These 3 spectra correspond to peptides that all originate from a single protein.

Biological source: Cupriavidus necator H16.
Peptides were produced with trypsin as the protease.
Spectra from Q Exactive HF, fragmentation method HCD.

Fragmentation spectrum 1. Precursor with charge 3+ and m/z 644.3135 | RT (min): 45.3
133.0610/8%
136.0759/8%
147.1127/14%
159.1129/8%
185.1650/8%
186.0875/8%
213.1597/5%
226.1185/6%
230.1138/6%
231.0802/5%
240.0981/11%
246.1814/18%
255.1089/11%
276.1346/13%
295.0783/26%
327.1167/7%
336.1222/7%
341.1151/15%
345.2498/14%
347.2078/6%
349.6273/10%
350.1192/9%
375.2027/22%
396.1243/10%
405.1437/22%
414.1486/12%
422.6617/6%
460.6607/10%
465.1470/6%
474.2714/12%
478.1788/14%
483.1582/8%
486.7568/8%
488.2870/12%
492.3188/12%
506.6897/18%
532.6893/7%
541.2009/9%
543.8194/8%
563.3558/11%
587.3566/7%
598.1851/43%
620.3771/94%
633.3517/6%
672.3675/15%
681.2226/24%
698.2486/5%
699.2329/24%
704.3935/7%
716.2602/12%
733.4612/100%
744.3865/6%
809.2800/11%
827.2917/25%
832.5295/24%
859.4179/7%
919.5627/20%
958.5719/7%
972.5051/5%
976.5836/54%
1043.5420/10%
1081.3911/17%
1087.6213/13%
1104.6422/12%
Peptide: M(+15.99)M(+15.99)TSDTQQGSVIGAFVVK
Posterior probability: 99%
Fragment annotation: 147.11 y1 +K | 246.18 y2 +V | 345.25 y3 +V | 492.32 y4 +F | 563.36 y5 +A | 620.38 y6 +G | 733.46 y7 +I | 832.53 y8 +V | 919.56 y9 +S | 976.58 y10 +G | 1104.64 y11 +Q | 295.08 b2 +M(+15.99)M(+15.99) | 396.12 b3 +T | 483.16 b4 +S | 598.19 b5 +D | 699.23 b6 +T | 827.29 b7 +Q | 958.57 y10-H2O | 1087.62 y11-NH3 | 543.82 y11-H2O²⁺ | 231.08 b2-CH4SO | 465.15 b4-H2O | 681.22 b6-H2O | 809.28 b7-H2O | 1081.39 b10-H2O | 185.17 internal VI-CO | 186.09 internal QG | 213.16 internal VI | 230.11 internal TQ | 276.13 internal GAF | 336.12 internal M(+15.99)TS | 375.20 internal GAFV

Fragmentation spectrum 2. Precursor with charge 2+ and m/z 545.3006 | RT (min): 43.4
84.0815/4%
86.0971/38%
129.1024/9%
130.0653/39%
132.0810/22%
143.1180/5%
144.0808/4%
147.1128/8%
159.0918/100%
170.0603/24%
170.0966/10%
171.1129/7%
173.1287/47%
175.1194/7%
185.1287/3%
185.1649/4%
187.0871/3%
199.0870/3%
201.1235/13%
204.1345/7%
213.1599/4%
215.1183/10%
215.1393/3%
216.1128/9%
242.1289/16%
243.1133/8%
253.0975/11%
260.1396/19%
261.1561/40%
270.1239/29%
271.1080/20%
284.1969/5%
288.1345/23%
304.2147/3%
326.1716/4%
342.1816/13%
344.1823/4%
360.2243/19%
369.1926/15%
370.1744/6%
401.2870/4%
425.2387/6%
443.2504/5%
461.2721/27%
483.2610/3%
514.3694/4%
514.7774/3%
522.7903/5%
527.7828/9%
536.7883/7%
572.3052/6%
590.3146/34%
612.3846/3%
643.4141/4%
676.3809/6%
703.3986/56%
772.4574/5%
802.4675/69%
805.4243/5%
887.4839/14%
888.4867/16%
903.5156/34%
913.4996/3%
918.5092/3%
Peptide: WTVLETVGGK
Posterior probability: 99%
Fragment annotation: 147.11 y1 +K | 204.13 y2 +G | 261.16 y3 +G | 360.22 y4 +V | 461.27 y5 +T | 590.31 y6 +E | 703.40 y7 +L | 802.47 y8 +V | 903.52 y9 +T | 288.13 b2 +WT | 129.10 y1-H2O | 572.31 y6-H2O | 270.12 b2-H2O | 369.19 b3-H2O | 260.14 a2 | 536.79 precursor-NH3²⁺ | 173.13 internal TV-CO | 185.16 internal VL-CO | 201.12 internal TV | 213.16 internal VL | 326.17 internal LET-H2O | 344.18 internal LET | 443.25 internal TVLE | 84.08 K-NH3 immonium | 86.10 L/I immonium | 159.09 W immonium
Probable co-eluting peptide: VALEAM(+15.99)VLAR, 2+, precursor 544.81. Ions: 171.11 b2 | 175.12 y1 | 284.20 b3 | 676.38 y6 | 805.42 y7 | 918.51 y8

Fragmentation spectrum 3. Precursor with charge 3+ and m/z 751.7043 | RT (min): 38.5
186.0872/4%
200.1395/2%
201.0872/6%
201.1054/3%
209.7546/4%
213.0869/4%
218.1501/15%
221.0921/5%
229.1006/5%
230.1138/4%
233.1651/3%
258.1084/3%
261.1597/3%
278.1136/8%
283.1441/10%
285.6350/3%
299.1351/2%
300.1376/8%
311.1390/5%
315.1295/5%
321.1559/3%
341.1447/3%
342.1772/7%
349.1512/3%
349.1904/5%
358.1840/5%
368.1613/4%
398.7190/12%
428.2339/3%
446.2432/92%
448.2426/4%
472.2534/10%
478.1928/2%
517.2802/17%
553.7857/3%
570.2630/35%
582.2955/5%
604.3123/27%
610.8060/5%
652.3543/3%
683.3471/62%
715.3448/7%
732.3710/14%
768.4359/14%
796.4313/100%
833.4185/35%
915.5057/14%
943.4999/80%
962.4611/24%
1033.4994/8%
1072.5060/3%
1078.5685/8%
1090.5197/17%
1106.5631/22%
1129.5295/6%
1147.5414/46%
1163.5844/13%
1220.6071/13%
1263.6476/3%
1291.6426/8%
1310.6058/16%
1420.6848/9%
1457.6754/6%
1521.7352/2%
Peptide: RSNPDIIFYGGAETQSAPMAK
Posterior probability: 99%
Fragment annotation: 218.15 y2 +AK | 349.19 y3 +M | 446.24 y4 +P | 517.28 y5 +A | 604.31 y6 +S | 732.37 y7 +Q | 833.42 y8 +T | 962.46 y9 +E | 1033.50 y10 +A | 1090.52 y11 +G | 1147.54 y12 +G | 1310.61 y13 +Y | 1457.68 y14 +F | 358.18 b3 +RSN | 570.26 b5 +PD | 285.64 b5²⁺ | 683.35 b6 +I | 342.18 b6²⁺ | 796.43 b7 +I | 398.72 b7²⁺ | 943.50 b8 +F | 472.25 b8²⁺ | 1106.56 b9 +Y | 553.79 b9²⁺ | 1163.58 b10 +G | 582.30 b10²⁺ | 1220.61 b11 +G | 610.81 b11²⁺ | 1291.64 b12 +A | 1420.68 b13 +E | 1521.74 b14 +T | 200.14 y2-H2O | 428.23 y4-H2O | 715.34 y7-NH3 | 1072.51 y11-H2O | 1129.53 y12-H2O | 768.44 a7 | 915.51 a8 | 1078.57 a9 | 1263.65 a12 | 186.09 internal GGA | 201.09 internal AE | 201.11 internal PM-CO | 213.09 internal PD | 221.09 internal YG | 229.10 internal PM | 230.11 internal TQ | 233.17 internal IF-CO | 258.11 internal GAE | 261.16 internal IF | 278.11 internal YGG | 283.14 internal FY-CO | 299.14 internal SNP | 300.14 internal APM | 311.14 internal FY | 315.13 internal GGAE | 349.15 internal YGGA | 368.16 internal FYG

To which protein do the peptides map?
ABC-type transporter, periplasmic component: HAAT family (H16_A3630, Q0K5N4).

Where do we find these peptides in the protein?
MMTSDTQQGSVIGAFVVK (148-165), RSNPDIIFYGGAETQSAPMAK (222-242), WTVLETVGGK (374-383).

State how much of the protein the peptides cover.
13% of the sequence (49 out of 383 residues).